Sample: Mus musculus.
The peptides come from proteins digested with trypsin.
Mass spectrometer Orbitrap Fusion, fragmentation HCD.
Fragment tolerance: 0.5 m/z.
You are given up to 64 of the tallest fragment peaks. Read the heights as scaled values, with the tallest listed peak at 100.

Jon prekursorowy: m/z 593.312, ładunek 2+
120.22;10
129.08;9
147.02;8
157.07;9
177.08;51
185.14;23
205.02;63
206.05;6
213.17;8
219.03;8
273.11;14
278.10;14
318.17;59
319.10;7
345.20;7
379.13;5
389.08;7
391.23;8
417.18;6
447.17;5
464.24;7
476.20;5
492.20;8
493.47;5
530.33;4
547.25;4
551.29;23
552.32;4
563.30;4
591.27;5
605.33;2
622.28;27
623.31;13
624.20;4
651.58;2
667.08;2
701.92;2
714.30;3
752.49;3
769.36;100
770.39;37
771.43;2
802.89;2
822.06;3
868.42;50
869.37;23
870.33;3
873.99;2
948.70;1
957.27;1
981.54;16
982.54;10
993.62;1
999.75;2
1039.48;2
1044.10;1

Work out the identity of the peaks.
immonium F (120.22), y1-H2O (129.08), y1 (147.02), a2 (177.08), b2 (205.02), y2 (278.10), b3 (318.17), y3 (391.23), b4 (417.18), y4-H2O (476.20), b5-NH3 (547.25), y5 (551.29), y5 isotope (552.32), y6-NH3 (605.33), y6 (622.28), y6 isotope (623.31), y7 (769.36), y7 isotope (770.39), y8 (868.42), y8 isotope (869.37), y9 (981.54), y9 isotope (982.54), b10 (1039.48)

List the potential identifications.
- GFLVFAGCLMK - 99%